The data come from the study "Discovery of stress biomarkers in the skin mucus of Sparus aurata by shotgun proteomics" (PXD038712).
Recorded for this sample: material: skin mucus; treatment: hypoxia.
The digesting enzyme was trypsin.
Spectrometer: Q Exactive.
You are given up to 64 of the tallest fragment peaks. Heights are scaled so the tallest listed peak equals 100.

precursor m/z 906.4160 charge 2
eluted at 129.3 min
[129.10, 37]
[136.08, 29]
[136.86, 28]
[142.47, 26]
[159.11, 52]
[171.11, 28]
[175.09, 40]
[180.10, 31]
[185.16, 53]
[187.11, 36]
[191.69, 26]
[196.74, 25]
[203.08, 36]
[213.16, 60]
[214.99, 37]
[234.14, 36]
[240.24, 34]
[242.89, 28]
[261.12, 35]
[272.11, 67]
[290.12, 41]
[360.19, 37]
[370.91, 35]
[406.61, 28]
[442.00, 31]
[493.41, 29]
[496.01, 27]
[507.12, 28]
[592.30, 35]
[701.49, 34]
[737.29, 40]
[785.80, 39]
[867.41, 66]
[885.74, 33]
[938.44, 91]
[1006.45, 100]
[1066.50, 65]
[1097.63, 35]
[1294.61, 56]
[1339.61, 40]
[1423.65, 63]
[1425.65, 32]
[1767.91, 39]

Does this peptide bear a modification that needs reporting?
No, there is none to report.

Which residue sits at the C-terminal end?
Lysine (K).

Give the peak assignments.
234.14 is y2+, 867.41 is y7+, 938.44 is y8+, 1066.50 is y9+, 1294.61 is y11+, 1423.65 is y12+, 203.08 is b2+, 290.12 is b3+, 129.10 is y1-H2O+, 272.11 is b3-H2O+, 175.09 is a2+

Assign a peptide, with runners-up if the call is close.
MASVEDLQAFEDELSK
Confidence in the match: 0.90

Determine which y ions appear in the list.
y2, y7, y8, y9, y11 and y12.